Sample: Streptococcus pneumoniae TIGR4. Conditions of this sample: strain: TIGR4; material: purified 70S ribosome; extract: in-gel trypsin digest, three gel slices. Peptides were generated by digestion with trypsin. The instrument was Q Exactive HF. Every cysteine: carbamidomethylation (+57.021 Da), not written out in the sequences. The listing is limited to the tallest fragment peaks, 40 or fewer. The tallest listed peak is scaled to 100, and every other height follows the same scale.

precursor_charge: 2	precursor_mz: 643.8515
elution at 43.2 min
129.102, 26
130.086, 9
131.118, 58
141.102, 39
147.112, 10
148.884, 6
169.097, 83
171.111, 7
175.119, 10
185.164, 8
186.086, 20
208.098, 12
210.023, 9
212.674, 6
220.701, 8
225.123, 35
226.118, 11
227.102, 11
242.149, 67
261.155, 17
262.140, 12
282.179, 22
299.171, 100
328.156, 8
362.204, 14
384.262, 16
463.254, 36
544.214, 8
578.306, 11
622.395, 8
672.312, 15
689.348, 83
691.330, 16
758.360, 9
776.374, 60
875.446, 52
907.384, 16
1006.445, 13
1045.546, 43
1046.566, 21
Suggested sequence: IQGIVSPETTNK
ID confidence: confident
Molecular formula: C55H95N15O20
Calculated mass: 1285.6878 Da
Mass error: +0.5 ppm
Explained intensity: 62%
Backbone bonds with an ion: 9 of 11
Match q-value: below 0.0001
Source protein: Sugar ABC transporter, ATP-binding protein (SP_0846, A0A0H2UPF8)
Residues: 481-492
Taxon: Streptococcus pneumoniae
Marked peaks: 129.102 [y_1-H2O], 130.086 [y_1-NH3], 147.112 [y_1], 171.111 [int(GI)], 186.086 [int(QG)], 225.123 [b_2-NH3], 227.102 [int(PE)], 242.149 [b_2], 261.155 [y_2], 299.171 [b_3], 362.204 [y_3], 463.254 [y_4], 578.306 [y_11-H2O(2+)], 672.312 [y_6-NH3], 689.348 [y_6], 758.360 [y_7-H2O], 776.374 [y_7], 875.446 [y_8], 1045.546 [y_10]